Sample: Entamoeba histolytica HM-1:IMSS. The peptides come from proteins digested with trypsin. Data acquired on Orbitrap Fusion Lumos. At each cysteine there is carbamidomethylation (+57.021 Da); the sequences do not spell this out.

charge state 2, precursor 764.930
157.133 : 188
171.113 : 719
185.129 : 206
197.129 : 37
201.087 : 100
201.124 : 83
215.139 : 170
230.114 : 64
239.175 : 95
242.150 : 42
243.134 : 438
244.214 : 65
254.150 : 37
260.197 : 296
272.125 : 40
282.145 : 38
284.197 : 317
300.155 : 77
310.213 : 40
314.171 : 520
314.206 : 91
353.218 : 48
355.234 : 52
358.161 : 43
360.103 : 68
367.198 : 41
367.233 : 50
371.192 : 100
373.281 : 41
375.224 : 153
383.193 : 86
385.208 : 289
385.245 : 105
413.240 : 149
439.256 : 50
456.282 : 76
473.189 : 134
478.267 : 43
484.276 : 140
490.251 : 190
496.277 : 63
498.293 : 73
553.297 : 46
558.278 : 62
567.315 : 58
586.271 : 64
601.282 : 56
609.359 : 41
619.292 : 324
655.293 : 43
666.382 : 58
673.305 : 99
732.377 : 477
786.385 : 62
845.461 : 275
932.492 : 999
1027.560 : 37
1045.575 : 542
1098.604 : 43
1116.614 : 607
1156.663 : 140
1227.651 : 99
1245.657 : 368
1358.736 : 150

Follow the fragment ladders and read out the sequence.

At charge 2+, a precursor m/z of 764.930 gives a neutral mass of 1527.845 Da.

From a start of water plus a proton (19.018), the y ions read from the C-terminal end:
y2 260.197: +241.179 = a mass that would fit K + L/I
y3 375.224: +115.027 = D
y4 490.251: +115.027 = D
y5 619.292: +129.041 = E
y6 732.377: +113.085 = L/I
y7 845.461: +113.084 = L/I
y8 932.492: +87.031 = S
y9 1045.575: +113.083 = L/I
y10 1116.614: +71.039 = A
y11 1245.657: +129.043 = E
y12 1358.736: +113.079 = L/I
From the last y ion up to MH+: 170.12 = a mass that would fit A + V, or G + L/I

The b series goes from the N-terminus, and its starting value is a proton (1.007):
b2 171.113: +170.106 = a mass that would fit A + V, or G + L/I
b3 284.197: +113.084 = L/I
b4 413.240: +129.043 = E
b5 484.276: +71.036 = A

What the steps support is (170.106 Da)LEALSLLEDD(241.179 Da); they leave the rest open. I and L are not distinguished.

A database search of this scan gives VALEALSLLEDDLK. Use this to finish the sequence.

The gap of 170.106 is VA, calculated 170.106.
The gap of 241.179 is LK, calculated 241.179.
Its calculated mass is 1527.840 Da, and the precursor gives 1527.845.

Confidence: very high
Marked peaks:
  157.133 int. AL-CO
  171.113 b2
  185.129 int. AL
  201.087 int. EA
  201.124 int. LS
  215.139 int. LE-CO
  243.134 int. LE
  260.197 y2
  284.197 b3
  314.171 int. ALE
  314.206 int. LSL
  358.161 int. LED
  360.103 int. EDD
  375.224 y3
  385.208 int. ALEA
  385.245 a4
  413.240 b4
  456.282 a5
  473.189 int. LEDD
  484.276 b5
  490.251 y4
  601.282 y5-H2O
  619.292 y5
  666.382 b7-H2O
  732.377 y6
  845.461 y7
  932.492 y8
  1027.560 y9-H2O
  1045.575 y9
  1098.604 y10-H2O
  1116.614 y10
  1227.651 y11-H2O
  1245.657 y11
  1358.736 y12